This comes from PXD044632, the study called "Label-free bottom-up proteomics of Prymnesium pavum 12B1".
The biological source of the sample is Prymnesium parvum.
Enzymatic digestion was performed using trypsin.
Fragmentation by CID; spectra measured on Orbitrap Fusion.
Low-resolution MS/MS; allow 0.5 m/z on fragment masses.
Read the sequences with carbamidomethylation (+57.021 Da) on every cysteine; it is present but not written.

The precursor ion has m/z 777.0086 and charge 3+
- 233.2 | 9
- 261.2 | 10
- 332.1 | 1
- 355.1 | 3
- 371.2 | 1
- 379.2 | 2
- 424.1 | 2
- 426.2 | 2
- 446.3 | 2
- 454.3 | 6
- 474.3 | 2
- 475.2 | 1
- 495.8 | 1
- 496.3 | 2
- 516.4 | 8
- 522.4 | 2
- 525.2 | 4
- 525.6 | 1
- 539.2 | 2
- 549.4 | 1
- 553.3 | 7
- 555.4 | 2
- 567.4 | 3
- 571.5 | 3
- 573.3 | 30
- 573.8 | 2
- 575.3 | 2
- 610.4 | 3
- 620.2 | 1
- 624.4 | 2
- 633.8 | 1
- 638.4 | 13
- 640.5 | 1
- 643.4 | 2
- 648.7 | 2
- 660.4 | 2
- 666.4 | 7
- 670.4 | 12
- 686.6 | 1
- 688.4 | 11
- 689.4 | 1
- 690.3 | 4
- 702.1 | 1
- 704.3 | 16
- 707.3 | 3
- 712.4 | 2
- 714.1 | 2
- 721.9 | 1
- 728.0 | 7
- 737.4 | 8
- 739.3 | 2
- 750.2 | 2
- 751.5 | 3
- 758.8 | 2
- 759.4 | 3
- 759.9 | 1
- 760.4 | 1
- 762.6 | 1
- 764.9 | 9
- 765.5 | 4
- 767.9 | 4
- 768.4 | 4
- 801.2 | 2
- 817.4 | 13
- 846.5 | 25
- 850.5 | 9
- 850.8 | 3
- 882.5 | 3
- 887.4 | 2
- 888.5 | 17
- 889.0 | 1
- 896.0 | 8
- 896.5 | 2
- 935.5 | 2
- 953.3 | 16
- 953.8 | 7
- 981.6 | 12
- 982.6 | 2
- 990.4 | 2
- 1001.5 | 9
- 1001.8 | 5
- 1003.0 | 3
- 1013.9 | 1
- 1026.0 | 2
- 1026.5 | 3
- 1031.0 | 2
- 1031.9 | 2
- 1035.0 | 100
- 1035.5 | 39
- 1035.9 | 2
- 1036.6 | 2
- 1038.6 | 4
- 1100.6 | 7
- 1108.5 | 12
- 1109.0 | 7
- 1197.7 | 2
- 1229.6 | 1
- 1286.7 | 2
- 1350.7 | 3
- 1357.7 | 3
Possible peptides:
- IFYDVYDM(+15.99)FEPTEDGTKDK | very strong, 99%
Mass error: -4.5 ppm
Organism: Prymnesium parvum
Residues the ladder does not order: M8-E10, P11-K19
Peak identities:
990.4 → y9
707.3 → y12++
764.9 → y13++
846.5 → y14++
896.0 → y15++
953.3 → y16++
1108.5 → y18++
261.2 → b2
424.1 → b3
539.2 → b4
638.4 → b5
801.2 → b6
670.4 → b10++
474.3 → y4-NH3
882.5 → b14-H2O++
233.2 → a2
888.5 → a7